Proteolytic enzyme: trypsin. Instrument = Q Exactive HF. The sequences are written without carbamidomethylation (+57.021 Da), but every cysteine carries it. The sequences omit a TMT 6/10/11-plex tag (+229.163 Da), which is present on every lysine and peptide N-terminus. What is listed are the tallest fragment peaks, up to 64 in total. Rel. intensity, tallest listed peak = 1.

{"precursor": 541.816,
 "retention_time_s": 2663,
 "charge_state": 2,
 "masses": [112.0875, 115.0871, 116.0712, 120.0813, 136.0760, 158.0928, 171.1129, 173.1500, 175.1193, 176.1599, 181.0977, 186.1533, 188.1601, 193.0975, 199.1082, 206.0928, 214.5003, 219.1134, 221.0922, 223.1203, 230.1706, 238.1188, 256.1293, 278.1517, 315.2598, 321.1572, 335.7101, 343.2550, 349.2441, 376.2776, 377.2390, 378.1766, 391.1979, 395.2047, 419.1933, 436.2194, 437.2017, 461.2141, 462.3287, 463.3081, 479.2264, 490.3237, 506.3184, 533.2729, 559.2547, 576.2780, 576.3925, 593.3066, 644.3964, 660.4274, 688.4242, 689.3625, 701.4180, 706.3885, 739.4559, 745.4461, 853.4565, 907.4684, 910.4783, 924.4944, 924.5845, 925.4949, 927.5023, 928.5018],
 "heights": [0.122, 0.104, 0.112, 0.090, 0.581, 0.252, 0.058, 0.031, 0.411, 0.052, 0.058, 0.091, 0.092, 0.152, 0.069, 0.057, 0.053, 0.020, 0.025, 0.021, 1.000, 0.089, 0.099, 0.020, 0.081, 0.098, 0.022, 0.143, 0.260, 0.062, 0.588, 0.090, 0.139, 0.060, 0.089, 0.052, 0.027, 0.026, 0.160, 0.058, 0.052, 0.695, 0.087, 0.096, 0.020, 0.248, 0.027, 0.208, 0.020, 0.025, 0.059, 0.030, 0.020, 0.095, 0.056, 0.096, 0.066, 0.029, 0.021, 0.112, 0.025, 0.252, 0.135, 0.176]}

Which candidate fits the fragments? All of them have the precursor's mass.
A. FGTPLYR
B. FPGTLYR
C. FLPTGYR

C, FLPTGYR. The number of matched b and y ions is 4 for A, 4 for B and 8 for C.

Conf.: 99%
Fragment assignments: 230.1706 = tag ion, 490.3237 = b2, 377.2390 = b1, 136.0760 = Y immonium, 175.1193 = y1, 349.2441 = a1, 158.0928 = y1-17, 576.2780 = y5-17, 593.3066 = y5, 462.3287 = a2, 193.0975 = GY-28 internal, 112.0875 = R-17 immonium, 256.1293 = PTG internal, 321.1572 = y2-17, 745.4461 = b5, 706.3885 = y6, 120.0813 = F immonium, 378.1766 = y3-17, 419.1933 = PTGY internal, 238.1188 = PTG-18 internal, 199.1082 = PT internal, 395.2047 = y3, 688.4242 = b4, 171.1129 = PT-28 internal, 181.0977 = PT-18 internal, 479.2264 = y4-17, 689.3625 = y6-17, 221.0922 = GY internal, 660.4274 = a4